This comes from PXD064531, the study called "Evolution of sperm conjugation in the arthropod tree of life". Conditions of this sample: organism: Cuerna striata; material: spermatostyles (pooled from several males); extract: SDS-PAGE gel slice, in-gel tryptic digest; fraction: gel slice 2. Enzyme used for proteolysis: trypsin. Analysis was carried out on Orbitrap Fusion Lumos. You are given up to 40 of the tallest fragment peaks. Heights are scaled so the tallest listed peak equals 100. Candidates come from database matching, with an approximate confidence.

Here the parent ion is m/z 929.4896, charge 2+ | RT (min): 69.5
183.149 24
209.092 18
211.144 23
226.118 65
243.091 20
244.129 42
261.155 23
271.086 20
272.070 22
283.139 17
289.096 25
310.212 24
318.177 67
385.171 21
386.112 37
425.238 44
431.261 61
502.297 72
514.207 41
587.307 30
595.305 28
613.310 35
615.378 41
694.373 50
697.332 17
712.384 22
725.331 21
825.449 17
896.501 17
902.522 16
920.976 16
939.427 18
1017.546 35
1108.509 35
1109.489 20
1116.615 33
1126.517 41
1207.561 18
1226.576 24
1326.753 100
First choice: QC(cam)DKPIVDTSVIALGNK
Probability correct: 99%
Formula: C79H136N22O27S; Theoretical neutral mass: 1856.9666 Da; Explained intensity: 67%; Bond coverage: 10 of 16; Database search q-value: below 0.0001; Precursor neutral mass: 1856.965 Da
Labelled peaks: y2 261.155, y3 318.177, y4 431.261, y5 502.297, y6 615.378, y9 902.522, y10 1017.546, y11 1116.615, y13 1326.753, b2 289.096, y2-NH3 244.129, b2-H2O 271.086, b2-NH3 272.070, b3-H2O 386.112, b4-H2O 514.207, b6-NH3 725.331, b8-NH3 939.427, b10-H2O 1126.517, b11-NH3 1226.576, precursor-NH3++ 920.976, PI-CO internal 183.149, PI internal 211.144, PIV internal 310.212, PIVD internal 425.238